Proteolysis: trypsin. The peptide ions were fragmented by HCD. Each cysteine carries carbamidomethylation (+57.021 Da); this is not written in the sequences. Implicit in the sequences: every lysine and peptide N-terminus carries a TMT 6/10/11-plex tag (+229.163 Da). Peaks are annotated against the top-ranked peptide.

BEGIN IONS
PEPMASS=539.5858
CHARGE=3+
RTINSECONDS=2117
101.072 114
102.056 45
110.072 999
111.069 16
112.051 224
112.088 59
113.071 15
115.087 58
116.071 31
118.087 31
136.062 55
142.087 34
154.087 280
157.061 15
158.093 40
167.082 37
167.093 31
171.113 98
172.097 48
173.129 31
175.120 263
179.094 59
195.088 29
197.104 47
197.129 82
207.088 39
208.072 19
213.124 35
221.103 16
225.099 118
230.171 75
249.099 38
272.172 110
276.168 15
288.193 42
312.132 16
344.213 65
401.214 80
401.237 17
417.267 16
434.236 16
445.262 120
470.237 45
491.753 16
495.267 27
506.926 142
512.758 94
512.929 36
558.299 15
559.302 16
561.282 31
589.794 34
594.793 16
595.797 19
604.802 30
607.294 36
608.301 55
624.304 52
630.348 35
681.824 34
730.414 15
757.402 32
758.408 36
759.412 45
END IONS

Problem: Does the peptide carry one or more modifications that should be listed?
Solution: Yes, phosphorylation on S10.

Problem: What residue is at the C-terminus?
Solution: R, arginine.

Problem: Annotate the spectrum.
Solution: 175.120: y1; 272.172: y2; 512.758: b7^2; 561.282: b8^2; 589.794: b9^2; 158.093: y1-NH3; 495.267: y5-H3PO4; 506.926: prec-H3PO4^3; 167.093: int(HG-CO); 195.088: int(HG); 102.056: imm(E); 110.072: imm(H); 112.088: imm(R-NH3); 230.171: cleaved tag

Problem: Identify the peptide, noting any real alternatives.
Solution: GHGREEEPGS[+79.9663]PR [0.99]